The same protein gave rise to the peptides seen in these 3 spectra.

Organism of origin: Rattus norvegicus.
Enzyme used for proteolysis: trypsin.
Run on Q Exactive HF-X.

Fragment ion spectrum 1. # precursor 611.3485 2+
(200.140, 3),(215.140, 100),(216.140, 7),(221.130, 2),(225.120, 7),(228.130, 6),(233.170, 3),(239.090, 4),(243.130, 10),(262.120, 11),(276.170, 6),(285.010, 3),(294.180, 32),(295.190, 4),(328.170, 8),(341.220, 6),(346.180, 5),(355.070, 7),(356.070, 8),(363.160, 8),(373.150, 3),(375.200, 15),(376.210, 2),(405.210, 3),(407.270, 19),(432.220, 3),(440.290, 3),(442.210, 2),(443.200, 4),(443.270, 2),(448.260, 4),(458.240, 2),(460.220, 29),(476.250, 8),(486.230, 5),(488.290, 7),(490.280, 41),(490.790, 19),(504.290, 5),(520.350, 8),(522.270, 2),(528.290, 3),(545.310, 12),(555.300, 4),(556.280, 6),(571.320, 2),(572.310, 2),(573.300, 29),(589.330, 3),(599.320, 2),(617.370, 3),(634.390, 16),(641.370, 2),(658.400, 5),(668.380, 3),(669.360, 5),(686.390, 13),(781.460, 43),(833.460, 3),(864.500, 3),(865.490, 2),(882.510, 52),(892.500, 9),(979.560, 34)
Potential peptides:
#1 ELPTFNILFK - 0.99
Peak labels: 215.140 is a(2) | 225.120 is b(2)-H2O | 243.130 is b(2) | 262.120 is internal FN | 276.170 is y(2)-H2O | 294.180 is y(2) | 341.220 is internal NIL | 375.200 is internal FNI | 407.270 is y(3) | 460.220 is internal PTFN | 476.250 is internal TFNI | 488.290 is internal FNIL | 490.280 is y(8)^2 | 520.350 is y(4) | 573.300 is internal PTFNI | 617.370 is y(5)-NH3 | 634.390 is y(5) | 686.390 is internal PTFNIL | 781.460 is y(6) | 864.500 is y(7)-H2O | 865.490 is y(7)-NH3 | 882.510 is y(7) | 979.560 is y(8)

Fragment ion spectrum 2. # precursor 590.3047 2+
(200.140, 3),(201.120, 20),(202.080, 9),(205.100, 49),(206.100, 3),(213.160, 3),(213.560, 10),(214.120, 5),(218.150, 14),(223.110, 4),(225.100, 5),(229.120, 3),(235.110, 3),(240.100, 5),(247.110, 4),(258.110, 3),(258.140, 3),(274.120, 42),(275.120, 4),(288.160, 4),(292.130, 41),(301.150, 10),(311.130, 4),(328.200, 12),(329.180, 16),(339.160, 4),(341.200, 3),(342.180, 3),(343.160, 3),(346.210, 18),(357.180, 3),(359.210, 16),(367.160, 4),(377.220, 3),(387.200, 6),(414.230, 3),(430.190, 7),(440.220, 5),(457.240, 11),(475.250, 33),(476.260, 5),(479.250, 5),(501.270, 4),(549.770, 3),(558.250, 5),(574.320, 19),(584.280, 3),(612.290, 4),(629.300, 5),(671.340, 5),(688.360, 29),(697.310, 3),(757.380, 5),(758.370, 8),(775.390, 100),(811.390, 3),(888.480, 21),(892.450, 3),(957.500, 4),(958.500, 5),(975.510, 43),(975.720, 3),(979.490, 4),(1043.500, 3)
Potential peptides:
#1 GFSLSNVEQAK - 0.99
Peak labels: 200.140 is y(2)-H2O | 201.120 is y(2)-NH3 | 205.100 is b(2) | 214.120 is internal NV | 218.150 is y(2) | 229.120 is internal VE | 235.110 is internal FS | 240.100 is internal EQ-H2O | 258.110 is internal EQ | 274.120 is b(3)-H2O | 292.130 is b(3) | 301.150 is internal SNV | 328.200 is y(3)-H2O | 329.180 is y(3)-NH3 | 343.160 is internal NVE | 346.210 is y(3) | 357.180 is internal VEQ | 387.200 is b(4)-H2O | 430.190 is internal SNVE | 457.240 is y(4)-H2O | 475.250 is y(4) | 479.250 is y(9)-H2O^2 | 574.320 is y(5) | 671.340 is y(6)-NH3 | 688.360 is y(6) | 757.380 is y(7)-H2O | 758.370 is y(7)-NH3 | 775.390 is y(7) | 888.480 is y(8) | 957.500 is y(9)-H2O | 958.500 is y(9)-NH3 | 975.510 is y(9)

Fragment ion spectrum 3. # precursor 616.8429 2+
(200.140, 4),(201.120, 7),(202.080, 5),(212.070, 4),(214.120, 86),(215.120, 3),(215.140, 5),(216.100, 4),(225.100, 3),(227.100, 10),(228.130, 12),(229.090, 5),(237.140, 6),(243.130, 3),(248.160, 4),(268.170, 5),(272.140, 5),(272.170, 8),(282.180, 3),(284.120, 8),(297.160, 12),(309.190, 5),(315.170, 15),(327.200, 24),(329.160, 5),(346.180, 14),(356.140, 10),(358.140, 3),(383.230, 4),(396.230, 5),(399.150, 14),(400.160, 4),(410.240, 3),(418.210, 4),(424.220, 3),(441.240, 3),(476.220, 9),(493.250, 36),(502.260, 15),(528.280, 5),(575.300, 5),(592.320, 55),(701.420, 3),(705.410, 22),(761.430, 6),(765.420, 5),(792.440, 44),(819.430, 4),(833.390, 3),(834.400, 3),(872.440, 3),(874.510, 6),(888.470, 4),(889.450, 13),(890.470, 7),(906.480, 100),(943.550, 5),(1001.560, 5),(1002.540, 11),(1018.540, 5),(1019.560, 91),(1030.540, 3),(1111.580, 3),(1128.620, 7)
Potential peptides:
#1 NVINSIVFGNR - 0.99
Peak labels: 202.080 is internal NS | 214.120 is b(2) | 272.140 is y(2)-NH3 | 309.190 is b(3)-H2O | 327.200 is b(3) | 329.160 is y(3)-NH3 | 346.180 is y(3) | 418.210 is internal VFGN | 424.220 is b(4)-NH3 | 441.240 is b(4) | 476.220 is y(4)-NH3 | 493.250 is y(4) | 528.280 is b(5) | 575.300 is y(5)-NH3 | 592.320 is y(5) | 705.410 is y(6) | 792.440 is y(7) | 888.470 is y(8)-H2O | 889.450 is y(8)-NH3 | 906.480 is y(8) | 1001.560 is y(9)-H2O | 1002.540 is y(9)-NH3 | 1019.560 is y(9)

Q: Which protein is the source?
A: Cytochrome P450 2A2 (Cyp2a2, P15149).

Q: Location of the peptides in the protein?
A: ELPTFNILFK (102-111), GFSLSNVEQAK (114-124), NVINSIVFGNR (179-189).

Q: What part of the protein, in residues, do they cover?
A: 32 of 492 amino acid residues (7%).